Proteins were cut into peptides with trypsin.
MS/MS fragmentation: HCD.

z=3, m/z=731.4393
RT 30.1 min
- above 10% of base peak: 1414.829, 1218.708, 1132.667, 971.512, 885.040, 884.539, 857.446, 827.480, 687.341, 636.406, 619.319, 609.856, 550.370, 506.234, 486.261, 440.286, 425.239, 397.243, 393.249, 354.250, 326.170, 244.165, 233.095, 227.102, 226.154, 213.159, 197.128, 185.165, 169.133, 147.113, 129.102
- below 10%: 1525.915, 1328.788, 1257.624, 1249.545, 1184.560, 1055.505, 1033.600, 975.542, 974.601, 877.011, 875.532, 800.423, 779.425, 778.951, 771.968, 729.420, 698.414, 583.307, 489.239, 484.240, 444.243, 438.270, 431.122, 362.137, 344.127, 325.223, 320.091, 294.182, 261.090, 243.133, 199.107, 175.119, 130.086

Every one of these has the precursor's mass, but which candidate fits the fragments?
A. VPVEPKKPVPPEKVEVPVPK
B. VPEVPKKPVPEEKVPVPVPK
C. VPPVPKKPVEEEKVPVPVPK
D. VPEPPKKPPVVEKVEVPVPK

(B)
Matched b and y ions per candidate: 15 for A, 19 for B, 11 for C and 7 for D.

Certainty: 99%
Fragment matches: y1 147.113, y2 244.165, y4 440.286, y6 636.406, y11 1218.708, y11++ 609.856, y13 1414.829, y14++ 771.968, y16++ 884.539, y19+++ 698.414, b2 197.128, b3 326.170, b4 425.239, b8 875.532, b8++ 438.270, b9 974.601, b13++ 729.420, b14++ 778.951, b15++ 827.480, b16++ 877.011, y1-H2O 129.102, y1-NH3 130.086, y2-H2O 226.154, y3-H2O 325.223, a2 169.133, a4 397.243, int PE-CO 199.107, int PE 227.102, int PVP 294.182, int PKK 354.250, int VPVP 393.249, int PEEK 484.240, int PKKPV 550.370, int PEEKV 583.307, y16++ iso1 885.040